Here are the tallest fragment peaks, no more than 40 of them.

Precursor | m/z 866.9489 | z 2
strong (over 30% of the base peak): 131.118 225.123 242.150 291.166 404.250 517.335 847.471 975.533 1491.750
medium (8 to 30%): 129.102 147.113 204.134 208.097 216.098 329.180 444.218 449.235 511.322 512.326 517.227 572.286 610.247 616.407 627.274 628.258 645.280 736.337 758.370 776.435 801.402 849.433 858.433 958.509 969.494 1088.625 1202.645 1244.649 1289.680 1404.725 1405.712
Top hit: IQSDSNIQAC[+57.0215]VLISGK
How sure: almost certain, 99%
Elemental formula: C72H125N21O26S
Monoisotopic mass: 1731.8825 Da
Mass error: +0.4 ppm
Share of listed intensity explained: 78%
Cleavages seen: 14 of 15
Measured neutral mass: 1731.883 Da
Peak identities: y1-H2O at 129.10, y1 at 147.11, y2 at 204.13, internal QS at 216.10, b2-NH3 at 225.12, b2 at 242.15, y3 at 291.17, b3 at 329.18, y4 at 404.25, y5 at 517.34, y6 at 616.41, b6-H2O at 627.27, b6-NH3 at 628.26, b6 at 645.28, b7 at 758.37, y7 at 776.44, y15-H2O^2 at 801.40, y8 at 847.47, precursor-NH3^2 at 858.43, y9-NH3 at 958.51, y9 at 975.53, y10 at 1088.63, y11 at 1202.65, y12 at 1289.68, y13 at 1404.73, y14 at 1491.75

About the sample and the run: The material is from Psylliodes chrysocephalus. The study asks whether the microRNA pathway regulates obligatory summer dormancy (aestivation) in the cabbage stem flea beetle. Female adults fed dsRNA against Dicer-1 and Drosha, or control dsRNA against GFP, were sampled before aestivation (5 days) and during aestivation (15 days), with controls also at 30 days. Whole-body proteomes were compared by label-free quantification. Experimental condition: material: whole body, adult females (pool of 4). Peptides were produced with trypsin as the protease. MS2 spectra: HCD, acquired on Q Exactive.